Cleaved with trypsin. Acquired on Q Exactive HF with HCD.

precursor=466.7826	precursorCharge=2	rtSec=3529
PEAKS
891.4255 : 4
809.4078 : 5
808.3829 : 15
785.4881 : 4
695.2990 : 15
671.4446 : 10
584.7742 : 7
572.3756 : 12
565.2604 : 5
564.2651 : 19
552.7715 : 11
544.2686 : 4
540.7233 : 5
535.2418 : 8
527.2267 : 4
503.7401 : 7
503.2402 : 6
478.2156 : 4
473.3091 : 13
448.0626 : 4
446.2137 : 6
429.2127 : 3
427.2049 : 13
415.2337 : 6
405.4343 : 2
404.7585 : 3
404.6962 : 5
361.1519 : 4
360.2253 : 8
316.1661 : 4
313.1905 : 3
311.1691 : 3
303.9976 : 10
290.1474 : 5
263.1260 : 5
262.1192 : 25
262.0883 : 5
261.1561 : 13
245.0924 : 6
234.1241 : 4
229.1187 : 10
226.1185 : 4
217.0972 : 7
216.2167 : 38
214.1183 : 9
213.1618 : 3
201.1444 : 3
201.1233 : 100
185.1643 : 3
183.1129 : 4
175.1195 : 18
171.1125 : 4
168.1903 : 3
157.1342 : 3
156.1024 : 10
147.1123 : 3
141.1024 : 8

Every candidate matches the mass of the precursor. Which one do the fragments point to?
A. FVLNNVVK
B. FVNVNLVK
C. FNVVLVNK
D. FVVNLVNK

Answer: C
Tally of matched b and y ions: 3 for A, 4 for B, 8 for C and 5 for D.

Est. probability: 0.99
Peak labels: 147.1123 -> y1, 261.1561 -> y2, 360.2253 -> y3, 473.3091 -> y4, 572.3756 -> y5, 671.4446 -> y6, 785.4881 -> y7, 262.1192 -> b2, 245.0924 -> b2-NH3, 234.1241 -> a2